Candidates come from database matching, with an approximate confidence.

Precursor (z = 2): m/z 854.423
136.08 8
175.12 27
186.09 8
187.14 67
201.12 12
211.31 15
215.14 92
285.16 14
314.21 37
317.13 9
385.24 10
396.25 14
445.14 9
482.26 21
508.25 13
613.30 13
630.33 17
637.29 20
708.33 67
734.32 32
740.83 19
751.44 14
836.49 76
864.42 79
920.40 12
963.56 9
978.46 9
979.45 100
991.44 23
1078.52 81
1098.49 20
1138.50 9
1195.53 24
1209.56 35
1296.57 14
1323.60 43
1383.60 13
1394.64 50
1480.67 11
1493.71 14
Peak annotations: y1 at 175.12, int(AN) at 186.09, a2 at 187.14, b2 at 215.14, int(VAN) at 285.16, b3 at 314.21, int(ANM) at 317.13, b4 at 385.24, b5-NH3 at 482.26, y4 at 508.25, b6-NH3 at 613.30, b6 at 630.33, y5 at 637.29, y6 at 708.33, y8 at 864.42, y9 at 979.45, y10 at 1078.52, y11 at 1209.56, y12 at 1323.60, y13 at 1394.64, y14 at 1493.71
Proposed peptide: TLVANMVDGVAQ(+0.98)GFER
Est. probability: 99%
Lower-ranked matches: none
Theoretical neutral mass: 1706.8298 Da
Explained intensity: 70%
Backbone bonds with an ion: 11 of 15

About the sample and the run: The sample material stems from Synechocystis sp. PCC 6803 substr. GT-I. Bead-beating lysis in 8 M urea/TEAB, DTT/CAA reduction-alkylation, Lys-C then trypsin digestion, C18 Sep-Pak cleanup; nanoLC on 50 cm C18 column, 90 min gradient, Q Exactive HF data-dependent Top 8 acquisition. Recorded for this sample: strain: PCC 6803 substrain GT-I; material: cells; medium: BG-11; setting: turbidostat photobioreactor, artificial day-night light regime, 7% CO2. Proteins were subjected to digestion with trypsin. MS2 spectra: HCD, acquired on Q Exactive HF.